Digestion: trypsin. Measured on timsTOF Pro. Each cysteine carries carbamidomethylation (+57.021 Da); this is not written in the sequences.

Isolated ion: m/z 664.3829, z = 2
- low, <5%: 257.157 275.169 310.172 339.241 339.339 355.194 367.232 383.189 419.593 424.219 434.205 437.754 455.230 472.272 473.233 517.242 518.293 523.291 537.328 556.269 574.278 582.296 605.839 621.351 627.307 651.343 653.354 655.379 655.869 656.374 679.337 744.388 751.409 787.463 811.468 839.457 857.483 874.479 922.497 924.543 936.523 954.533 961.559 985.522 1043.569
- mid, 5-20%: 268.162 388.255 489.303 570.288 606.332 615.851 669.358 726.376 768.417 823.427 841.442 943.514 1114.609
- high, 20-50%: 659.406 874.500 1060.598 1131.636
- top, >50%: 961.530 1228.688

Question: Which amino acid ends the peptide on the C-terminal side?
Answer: K, lysine.

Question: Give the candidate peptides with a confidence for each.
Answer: VPAVSSQGLTLQK [almost certain, 99%]

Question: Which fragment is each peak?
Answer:
m/z 268.16: b3
m/z 275.17: y2
m/z 339.24: a4
m/z 367.23: b4
m/z 388.26: y3
m/z 437.75: y8²⁺
m/z 472.27: y4-NH3
m/z 489.30: y4
m/z 523.29: b6-H2O
m/z 570.29: internal PAVSSQ
m/z 605.84: y12-H2O²⁺
m/z 606.33: y12-NH3²⁺
m/z 651.34: b7-H2O
m/z 655.38: parent-H2O²⁺
m/z 655.87: parent-NH3²⁺
m/z 656.37: parent-NH3²⁺ M+1
m/z 659.41: y6
m/z 669.36: b7
m/z 726.38: b8
m/z 787.46: y7
m/z 811.47: a9
m/z 839.46: b9
m/z 874.50: y8
m/z 922.50: b10-H2O
m/z 943.51: y9-H2O
m/z 961.53: y9
m/z 1043.57: y10-NH3
m/z 1060.60: y10
m/z 1114.61: y11-NH3
m/z 1131.64: y11
m/z 1228.69: y12

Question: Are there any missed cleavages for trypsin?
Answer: Missed sites: 0.